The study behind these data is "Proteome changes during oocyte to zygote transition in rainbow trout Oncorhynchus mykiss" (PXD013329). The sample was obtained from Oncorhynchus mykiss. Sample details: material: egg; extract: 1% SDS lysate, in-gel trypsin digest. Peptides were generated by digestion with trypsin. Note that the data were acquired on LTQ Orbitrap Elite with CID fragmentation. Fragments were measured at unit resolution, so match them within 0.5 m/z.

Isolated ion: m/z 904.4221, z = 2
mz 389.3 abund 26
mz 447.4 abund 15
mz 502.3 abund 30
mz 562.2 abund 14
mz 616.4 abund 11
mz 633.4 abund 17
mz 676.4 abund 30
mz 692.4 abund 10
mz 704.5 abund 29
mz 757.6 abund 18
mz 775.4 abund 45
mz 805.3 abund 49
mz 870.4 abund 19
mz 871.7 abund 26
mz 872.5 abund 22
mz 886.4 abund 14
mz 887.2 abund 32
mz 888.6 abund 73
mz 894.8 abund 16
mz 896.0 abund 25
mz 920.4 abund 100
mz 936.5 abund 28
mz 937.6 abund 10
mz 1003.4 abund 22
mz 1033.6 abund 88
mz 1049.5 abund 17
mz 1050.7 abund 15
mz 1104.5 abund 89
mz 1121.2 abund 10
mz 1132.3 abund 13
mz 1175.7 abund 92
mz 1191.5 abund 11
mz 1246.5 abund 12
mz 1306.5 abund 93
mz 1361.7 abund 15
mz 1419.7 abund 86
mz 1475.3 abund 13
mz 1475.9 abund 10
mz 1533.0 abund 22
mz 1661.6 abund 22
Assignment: M[Oxidation]QIIMAALDENDNWK, probability 99%
Molecular formula: C77H122N20O26S2 | Theoretical neutral mass: 1806.8281 Da | Error: +0.9 ppm | Order taken from the database: M1-Q2
Peaks accounted for: b3+ 389.3, y3+ 447.4, b4+ 502.3, y4+ 562.2, b5-NH3+ 616.4, b5+ 633.4, y5+ 676.4, b6+ 704.5, b7-H2O+ 757.6, b7+ 775.4, y6+ 805.3, b8-H2O+ 870.4, b8+ 888.6, y7+ 920.4, b9+ 1003.4, y8+ 1033.6, y9+ 1104.5, y10+ 1175.7, b11+ 1246.5, y11+ 1306.5, b12+ 1361.7, y12+ 1419.7, b13+ 1475.9, y13+ 1533.0, b14+ 1661.6